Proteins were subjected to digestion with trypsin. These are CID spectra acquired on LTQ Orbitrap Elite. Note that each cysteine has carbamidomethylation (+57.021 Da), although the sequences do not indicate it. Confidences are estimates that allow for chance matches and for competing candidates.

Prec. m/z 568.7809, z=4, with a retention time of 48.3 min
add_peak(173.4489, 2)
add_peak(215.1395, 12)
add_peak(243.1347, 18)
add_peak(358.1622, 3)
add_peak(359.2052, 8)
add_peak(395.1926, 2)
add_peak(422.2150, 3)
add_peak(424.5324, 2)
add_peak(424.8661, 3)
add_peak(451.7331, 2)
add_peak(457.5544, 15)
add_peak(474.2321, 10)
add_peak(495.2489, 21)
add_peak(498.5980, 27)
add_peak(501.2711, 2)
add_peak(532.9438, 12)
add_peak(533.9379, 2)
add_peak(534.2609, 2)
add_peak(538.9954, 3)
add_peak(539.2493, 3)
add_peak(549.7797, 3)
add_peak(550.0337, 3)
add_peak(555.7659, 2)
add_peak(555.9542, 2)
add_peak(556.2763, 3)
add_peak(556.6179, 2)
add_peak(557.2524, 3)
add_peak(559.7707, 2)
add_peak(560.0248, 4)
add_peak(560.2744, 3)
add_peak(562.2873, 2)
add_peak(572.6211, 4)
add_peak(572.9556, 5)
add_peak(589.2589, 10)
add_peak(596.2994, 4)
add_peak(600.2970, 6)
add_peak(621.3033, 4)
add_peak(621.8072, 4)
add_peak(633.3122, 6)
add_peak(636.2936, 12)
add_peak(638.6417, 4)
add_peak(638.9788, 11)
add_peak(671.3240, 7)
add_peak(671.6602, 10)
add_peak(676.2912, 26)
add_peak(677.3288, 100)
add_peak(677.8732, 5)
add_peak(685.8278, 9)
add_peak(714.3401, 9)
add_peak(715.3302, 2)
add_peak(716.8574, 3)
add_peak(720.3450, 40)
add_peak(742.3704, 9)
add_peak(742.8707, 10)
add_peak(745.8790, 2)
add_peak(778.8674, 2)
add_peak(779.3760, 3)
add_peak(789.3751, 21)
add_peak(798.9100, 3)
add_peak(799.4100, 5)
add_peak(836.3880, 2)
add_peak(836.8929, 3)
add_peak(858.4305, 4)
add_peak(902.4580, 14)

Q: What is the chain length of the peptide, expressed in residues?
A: 20 amino acid residues.

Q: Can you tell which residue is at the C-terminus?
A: R = arginine.

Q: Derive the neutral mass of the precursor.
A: Using (m/z − 1.00728) × 4, the mass is 2271.094 Da.

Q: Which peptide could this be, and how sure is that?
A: IEDQAPQHSQHVLLSDDSPR
Certainty: 99%

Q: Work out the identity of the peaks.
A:
215.1395,a2
243.1347,b2
358.1622,b3
359.2052,y3
395.1926,y7²⁺
424.5324,b11³⁺
424.8661,b11³⁺ isotope
451.7331,y8²⁺
457.5544,b12³⁺
474.2321,y4
495.2489,b13³⁺
501.2711,y9²⁺
532.9438,b14³⁺
539.2493,b5-H2O
557.2524,b5
572.6211,y15³⁺
572.9556,y15³⁺ isotope
589.2589,y5
596.2994,y16³⁺
600.2970,b16³⁺
636.2936,b11²⁺
638.6417,b17³⁺
676.2912,y6
685.8278,b12²⁺
715.3302,int(PQHSQH)
720.3450,y19³⁺
742.3704,b13²⁺
742.8707,b13²⁺ isotope
745.8790,y13²⁺
789.3751,y7
798.9100,b14²⁺
799.4100,b14²⁺ isotope
858.4305,y15²⁺
902.4580,y8